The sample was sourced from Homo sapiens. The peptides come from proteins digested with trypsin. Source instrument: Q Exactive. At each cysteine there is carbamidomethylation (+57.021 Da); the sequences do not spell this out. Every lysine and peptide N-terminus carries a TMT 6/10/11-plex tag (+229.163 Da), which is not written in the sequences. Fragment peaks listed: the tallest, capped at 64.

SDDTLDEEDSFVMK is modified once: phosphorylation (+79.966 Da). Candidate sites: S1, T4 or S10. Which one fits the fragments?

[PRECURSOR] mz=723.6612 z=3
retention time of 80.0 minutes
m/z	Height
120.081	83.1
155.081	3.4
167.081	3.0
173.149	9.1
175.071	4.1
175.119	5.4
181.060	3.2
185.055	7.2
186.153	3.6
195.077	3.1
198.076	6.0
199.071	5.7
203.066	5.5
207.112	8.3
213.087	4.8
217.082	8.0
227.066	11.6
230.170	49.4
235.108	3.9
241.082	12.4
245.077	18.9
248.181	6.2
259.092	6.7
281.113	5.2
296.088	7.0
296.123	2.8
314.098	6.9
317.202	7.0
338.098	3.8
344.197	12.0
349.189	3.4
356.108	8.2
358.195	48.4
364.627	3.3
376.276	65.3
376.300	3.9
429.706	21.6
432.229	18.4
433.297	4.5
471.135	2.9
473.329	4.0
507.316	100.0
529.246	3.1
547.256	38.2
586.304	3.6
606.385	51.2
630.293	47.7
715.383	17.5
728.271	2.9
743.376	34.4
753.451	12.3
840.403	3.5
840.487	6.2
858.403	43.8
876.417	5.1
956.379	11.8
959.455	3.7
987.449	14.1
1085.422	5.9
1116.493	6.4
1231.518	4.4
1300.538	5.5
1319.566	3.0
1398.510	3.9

When tested against b1 at 317.202, b2 at 432.229 and b3 at 547.256, the placement at T4 holds and the placement at S1 does not. A fit to y5 at 840.487, b6 at 956.379 and b7 at 1085.422 is obtained with T4 and not with S10. With the modification at T4, the peptide reads SDDT(ph)LDEEDSFVMK.

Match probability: 0.99
Peaks accounted for: {"120.081": "imm. F", "175.071": "int DS-CO", "185.055": "int DS-H2O", "203.066": "int DS", "207.112": "int SF-CO", "217.082": "int DE-CO", "227.066": "int DE-H2O", "230.170": "cleaved tag", "235.108": "int SF", "241.082": "int EE-H2O", "245.077": "int DE", "259.092": "int EE", "317.202": "b1", "376.276": "y1", "432.229": "b2", "507.316": "y2", "529.246": "b3-H2O", "547.256": "b3", "606.385": "y3", "630.293": "b4-H3PO4", "728.271": "b4", "743.376": "b5-H3PO4", "753.451": "y4", "840.487": "y5", "858.403": "b6-H3PO4", "956.379": "b6", "987.449": "b7-H3PO4", "1085.422": "b7", "1116.493": "b8-H3PO4", "1231.518": "b9-H3PO4", "1398.510": "b10-H2O"}